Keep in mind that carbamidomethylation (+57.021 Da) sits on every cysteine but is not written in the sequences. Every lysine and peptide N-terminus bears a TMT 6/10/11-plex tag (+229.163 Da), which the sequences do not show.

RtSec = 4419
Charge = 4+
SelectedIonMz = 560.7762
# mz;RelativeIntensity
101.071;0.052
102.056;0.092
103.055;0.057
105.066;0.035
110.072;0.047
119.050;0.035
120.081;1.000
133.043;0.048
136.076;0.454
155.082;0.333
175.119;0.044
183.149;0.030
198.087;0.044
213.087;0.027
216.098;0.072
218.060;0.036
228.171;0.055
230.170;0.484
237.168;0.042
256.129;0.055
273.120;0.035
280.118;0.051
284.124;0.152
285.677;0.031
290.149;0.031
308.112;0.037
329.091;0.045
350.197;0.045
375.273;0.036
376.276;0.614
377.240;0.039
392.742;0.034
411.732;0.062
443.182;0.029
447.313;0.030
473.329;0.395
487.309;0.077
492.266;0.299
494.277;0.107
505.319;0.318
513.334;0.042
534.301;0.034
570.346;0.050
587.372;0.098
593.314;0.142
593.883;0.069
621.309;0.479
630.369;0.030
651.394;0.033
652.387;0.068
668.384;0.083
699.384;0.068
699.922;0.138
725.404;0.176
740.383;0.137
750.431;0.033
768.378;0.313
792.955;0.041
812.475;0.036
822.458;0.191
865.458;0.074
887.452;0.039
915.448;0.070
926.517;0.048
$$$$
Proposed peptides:
1. FDEFFSQGCAPGYEK (confidence 99%)
PTMs: only the fixed ones; Theoretical neutral mass: 2239.0662 Da; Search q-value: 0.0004
Ion assignments: F immonium (120.081), y1 (376.276), tag ion (230.170), b3 (621.309), Y immonium (136.076), internal PG (155.082), y2 (505.319), b4 (768.378), b2 (492.266), y5 (822.458), y4 (725.404), a3 (593.314), a4 (740.383), E immonium (102.056), y3 (668.384), y2-H2O (487.309), internal SQ (216.098), b5 (915.448), y5^2 (411.732), Q immonium (101.071), C(cam) immonium (133.043), internal SQ-H2O (198.087), b1 (377.240), a5 (887.452), internal GC (218.060), internal SQG (273.120)

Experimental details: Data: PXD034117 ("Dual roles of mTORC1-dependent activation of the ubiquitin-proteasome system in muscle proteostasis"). Sample species: Mus musculus. Sample conditions: material: skeletal muscle. Protein cleavage by trypsin. Run on Q Exactive HF.